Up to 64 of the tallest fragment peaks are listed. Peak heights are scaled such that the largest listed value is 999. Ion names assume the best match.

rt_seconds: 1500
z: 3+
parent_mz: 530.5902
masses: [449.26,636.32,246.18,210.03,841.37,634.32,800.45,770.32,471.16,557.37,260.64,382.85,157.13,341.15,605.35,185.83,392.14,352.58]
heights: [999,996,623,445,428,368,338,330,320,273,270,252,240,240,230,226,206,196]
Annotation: 246.18 -> y2 | 636.32 -> y6 | 471.16 -> b4 | 770.32 -> b7 | 841.37 -> b8
ID: SMHDIGEALSSTDVK - probable, 90%
Modifications: none
Calculated mass: 1588.7403 Da
Error: +5.3 ppm
Intensity explained: 39%
Bonds covered: 5 of 14
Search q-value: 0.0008
Measured neutral mass: 1588.749 Da

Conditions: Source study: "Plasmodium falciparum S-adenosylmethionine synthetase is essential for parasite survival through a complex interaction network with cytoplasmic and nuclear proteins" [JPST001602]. Protease for the digest: trypsin. Fragmentation: HCD.